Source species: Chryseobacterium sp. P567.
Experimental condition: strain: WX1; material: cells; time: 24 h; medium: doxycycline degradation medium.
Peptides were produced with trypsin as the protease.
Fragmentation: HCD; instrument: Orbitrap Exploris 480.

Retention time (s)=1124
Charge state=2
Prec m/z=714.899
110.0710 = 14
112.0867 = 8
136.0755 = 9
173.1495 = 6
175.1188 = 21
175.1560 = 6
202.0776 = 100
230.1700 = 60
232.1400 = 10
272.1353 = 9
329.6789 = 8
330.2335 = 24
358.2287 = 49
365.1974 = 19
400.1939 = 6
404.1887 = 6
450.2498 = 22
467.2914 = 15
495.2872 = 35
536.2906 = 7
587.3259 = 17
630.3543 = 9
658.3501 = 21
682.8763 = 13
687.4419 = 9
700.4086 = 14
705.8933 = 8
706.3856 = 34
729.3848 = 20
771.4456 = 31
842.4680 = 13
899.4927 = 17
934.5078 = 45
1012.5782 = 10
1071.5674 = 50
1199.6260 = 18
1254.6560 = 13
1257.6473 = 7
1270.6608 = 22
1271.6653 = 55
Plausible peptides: {"[+229.1629]-QHYALGLQNR": "99%"}
Calculated monoisotopic mass: 1427.7836 Da | Matched intensity: 66% | Backbone bonds with an ion: 8 of 9 | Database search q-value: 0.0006 | Measured neutral mass: 1427.783 Da | Stretches of unproven order: Q8-N9
Interpreted peaks: 175.12 (y1), 587.33 (y5), 700.41 (y6), 771.45 (y7), 934.51 (y8), 1071.57 (y9), 536.29 (y9++), 358.23 (b1), 495.29 (b2), 658.35 (b3), 729.38 (b4), 842.47 (b5), 899.49 (b6), 450.25 (b6++), 1012.58 (b7), 272.14 (y2-NH3), 400.19 (y3-NH3), 330.23 (a1), 467.29 (a2), 630.35 (a3), 705.89 (precursor-H2O++), 706.39 (precursor-NH3++), 110.07 (imm(H)), 112.09 (imm(R-NH3)), 136.08 (imm(Y)), 230.17 (tag ion)